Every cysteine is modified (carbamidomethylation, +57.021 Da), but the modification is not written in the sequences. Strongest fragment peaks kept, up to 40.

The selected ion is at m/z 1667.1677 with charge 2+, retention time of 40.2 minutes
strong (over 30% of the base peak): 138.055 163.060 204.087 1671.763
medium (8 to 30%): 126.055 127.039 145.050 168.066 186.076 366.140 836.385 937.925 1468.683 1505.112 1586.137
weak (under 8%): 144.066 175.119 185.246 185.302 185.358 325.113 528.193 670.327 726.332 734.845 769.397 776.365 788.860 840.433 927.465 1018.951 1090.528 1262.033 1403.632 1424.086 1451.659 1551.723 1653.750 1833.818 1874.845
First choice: YTN(+1864.63)YSAVQETHR
How sure: probable
Modified residues: an N-glycan of composition HexNAc2Hex9 on N3; Formula: C133H209N21O77; Calculated monoisotopic mass: 3332.3084 Da; Precursor mass error: +3.7 ppm; Intensity explained: 70%; Bond coverage: 6 of 11; Observed mass: 3332.321 Da
Identified fragments: 1671.763 -> Y1 | 204.087 -> ox HexNAc | 138.055 -> ox HexNAc fragment | 168.066 -> ox HexNAc-2H2O | 186.076 -> ox HexNAc-H2O | 836.385 -> Y1²⁺ | 366.140 -> ox HexHexNAc | 1468.683 -> Y0 | 937.925 -> Y2²⁺ | 927.465 -> y8 | 670.327 -> y5 | 734.845 -> Y0²⁺ | 1018.951 -> Y3²⁺ | 144.066 -> ox HexNAc fragment | 1874.845 -> Y2 | 528.193 -> ox Hex2HexNAc | 769.397 -> y6 | 175.119 -> y1 | 840.433 -> y7 | 1090.528 -> y9

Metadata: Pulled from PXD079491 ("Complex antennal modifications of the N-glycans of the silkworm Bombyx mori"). The sample is from Bombyx mori. The sample: extract: HILIC glycopeptide enrichment, trypsin in-solution digest. The proteins were cleaved with trypsin. Spectra were acquired by HCD fragmentation; the instrument was Q Exactive HF.